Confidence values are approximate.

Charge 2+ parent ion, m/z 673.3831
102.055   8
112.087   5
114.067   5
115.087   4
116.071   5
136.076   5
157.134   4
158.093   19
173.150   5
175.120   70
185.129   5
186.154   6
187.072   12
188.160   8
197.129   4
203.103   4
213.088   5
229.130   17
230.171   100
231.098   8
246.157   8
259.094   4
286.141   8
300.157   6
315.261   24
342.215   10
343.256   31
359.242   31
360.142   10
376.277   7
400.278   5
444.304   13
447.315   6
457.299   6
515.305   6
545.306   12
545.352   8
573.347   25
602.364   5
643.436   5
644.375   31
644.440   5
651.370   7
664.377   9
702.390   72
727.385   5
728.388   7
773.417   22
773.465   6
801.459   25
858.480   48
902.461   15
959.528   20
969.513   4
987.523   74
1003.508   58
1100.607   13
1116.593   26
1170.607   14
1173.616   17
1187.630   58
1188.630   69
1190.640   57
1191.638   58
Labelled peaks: 175.12 is y1, 246.16 is y2, 359.24 is y3, 545.31 is y5, 644.38 is y6, 773.42 is y7, 902.46 is y8, 1003.51 is y9, 343.26 is b1, 444.30 is b2, 573.35 is b3, 702.39 is b4, 801.46 is b5, 858.48 is b6, 987.52 is b7, 1100.61 is b8, 158.09 is y1-17, 229.13 is y2-17, 342.22 is y3-17, 969.51 is b7-18, 315.26 is a1, 545.35 is a3, 773.47 is a5, 959.53 is a7, 664.38 is parent-18^2, 157.13 is LA-28 internal, 185.13 is LA internal, 187.07 is GE internal, 203.10 is TE-28 internal, 213.09 is TE-18 internal, 231.10 is TE internal, 259.09 is EE internal, 286.14 is EVG internal, 300.16 is GEL internal, 360.14 is TEE internal, 102.06 is Imm-E, 112.09 is Imm-R-17, 230.17 is intact tag
ID: (tmt)-LTEEVGELAR [0.99]
Elemental formula: C55[13C]4H101N14[15N]O20 | Error: +4.8 ppm | Bond coverage: 9 of 9 | Protein: MazG nucleotide pyrophosphohydrolase (Dhaf_0830, B8FX07)

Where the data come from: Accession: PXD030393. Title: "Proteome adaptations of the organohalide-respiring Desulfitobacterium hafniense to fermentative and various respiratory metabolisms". Source species: Desulfitobacterium hafniense DCB-2. The sample: strain: DCB-2; material: cells; extract: OFF-Gel peptide fraction; fraction: 01. Digestion was done with trypsin. Recorded with HCD fragmentation (instrument: Orbitrap Fusion Lumos).